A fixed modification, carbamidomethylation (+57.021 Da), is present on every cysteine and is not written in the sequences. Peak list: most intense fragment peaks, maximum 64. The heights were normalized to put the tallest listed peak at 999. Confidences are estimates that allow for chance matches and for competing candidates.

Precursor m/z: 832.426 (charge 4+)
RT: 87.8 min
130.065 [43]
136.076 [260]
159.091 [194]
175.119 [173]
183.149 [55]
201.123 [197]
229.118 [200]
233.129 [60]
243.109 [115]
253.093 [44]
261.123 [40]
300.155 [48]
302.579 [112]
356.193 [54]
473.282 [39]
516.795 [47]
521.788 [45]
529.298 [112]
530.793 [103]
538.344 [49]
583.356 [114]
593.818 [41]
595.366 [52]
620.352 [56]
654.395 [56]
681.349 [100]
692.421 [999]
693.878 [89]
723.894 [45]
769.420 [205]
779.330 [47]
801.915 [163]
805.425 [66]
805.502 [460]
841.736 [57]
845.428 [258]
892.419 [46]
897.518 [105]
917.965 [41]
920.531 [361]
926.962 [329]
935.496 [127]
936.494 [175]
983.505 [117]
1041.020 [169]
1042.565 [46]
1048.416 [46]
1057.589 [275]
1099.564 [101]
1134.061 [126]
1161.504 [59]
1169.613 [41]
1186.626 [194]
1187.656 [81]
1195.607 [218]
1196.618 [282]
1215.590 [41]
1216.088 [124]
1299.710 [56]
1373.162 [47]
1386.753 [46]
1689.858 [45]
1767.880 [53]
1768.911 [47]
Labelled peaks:
y1: 175.119
y4: 538.344
y5: 595.366
y6: 692.421
y7: 805.502
y8: 920.531
y9: 1057.589
y9^2: 529.298
y10: 1186.626
y10^2: 593.818
y11: 1299.710
y12: 1386.753
y12^2: 693.878
y14^2: 801.915
y15: 1689.858
y15^2: 845.428
y16^2: 926.962
y17^2: 983.505
y18^2: 1041.020
y19^2: 1134.061
y20^2: 1215.590
b5: 583.356
b6: 654.395
b7: 769.420
b8: 897.518
b9^2: 530.793
b11^2: 681.349
y10-NH3: 1169.613
y16-H2O^2: 917.965
b9-H2O: 1042.565
b9-H2O^2: 521.788
internal SL: 201.123
internal NQ: 243.109
internal HD: 253.093
internal NQI: 356.193
Y immonium: 136.076
W immonium: 159.091
Peptide call: KVNQIADKYWDLYSSESLEHDLPGHLLR
Confidence: 99%
Molecular formula: C150H228N40O46
Theoretical neutral mass: 3325.6731 Da
Intensity explained: 72%
Backbone bonds with an ion: 20 of 27
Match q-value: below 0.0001
Source protein: Phospholipase D (KK1_003054, A0A151SPP5)
Position in protein: 655-682
Order not shown by the fragments: K1-I5, S15-E16, H25-L27
Further peaks fit a co-eluting peptide: VEAAEVKPTPFQPYSEVFGLQR (3+), giving b2 229.118, b3 300.155, y4 473.282, y5 620.352, y8 935.496, y10 1195.607

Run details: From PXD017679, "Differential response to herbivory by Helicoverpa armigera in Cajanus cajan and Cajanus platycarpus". Biological source: Cajanus cajan. Peptides were generated by digestion with trypsin. The mass spectrometer was Q Exactive HF.